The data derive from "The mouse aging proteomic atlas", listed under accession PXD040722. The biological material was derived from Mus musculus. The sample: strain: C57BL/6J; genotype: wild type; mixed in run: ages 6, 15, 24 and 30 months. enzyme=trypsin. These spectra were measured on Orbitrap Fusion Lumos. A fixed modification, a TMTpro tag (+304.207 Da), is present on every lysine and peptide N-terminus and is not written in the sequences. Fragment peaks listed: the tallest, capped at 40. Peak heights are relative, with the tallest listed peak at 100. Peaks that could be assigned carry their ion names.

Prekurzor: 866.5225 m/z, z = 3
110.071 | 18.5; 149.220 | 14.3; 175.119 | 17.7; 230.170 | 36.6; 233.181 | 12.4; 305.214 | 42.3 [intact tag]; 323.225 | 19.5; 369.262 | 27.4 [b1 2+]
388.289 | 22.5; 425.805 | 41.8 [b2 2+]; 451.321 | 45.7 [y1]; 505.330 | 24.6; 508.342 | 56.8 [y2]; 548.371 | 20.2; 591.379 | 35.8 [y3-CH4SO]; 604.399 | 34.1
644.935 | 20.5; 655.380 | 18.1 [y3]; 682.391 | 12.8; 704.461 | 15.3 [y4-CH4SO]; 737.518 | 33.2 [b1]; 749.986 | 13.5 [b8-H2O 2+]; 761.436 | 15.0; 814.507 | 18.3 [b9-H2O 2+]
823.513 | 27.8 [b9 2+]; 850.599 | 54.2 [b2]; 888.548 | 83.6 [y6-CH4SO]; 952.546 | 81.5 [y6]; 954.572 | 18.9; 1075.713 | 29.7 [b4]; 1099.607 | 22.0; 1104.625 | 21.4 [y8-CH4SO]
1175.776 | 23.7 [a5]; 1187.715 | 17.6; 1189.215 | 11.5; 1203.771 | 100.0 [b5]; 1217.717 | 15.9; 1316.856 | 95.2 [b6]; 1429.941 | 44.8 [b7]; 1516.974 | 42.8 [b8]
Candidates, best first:
1. KLPQQLLSEPSLM(+15.99)GK [0.99]
PTMs: oxidation on M13; Theoretical neutral mass: 2596.5444 Da; Cleavages seen: 11 of 14; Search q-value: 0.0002; From protein: E3 ubiquitin-protein ligase RNF213 (Rnf213, E9Q555); Order taken from the database: P3-Q4, P10-L12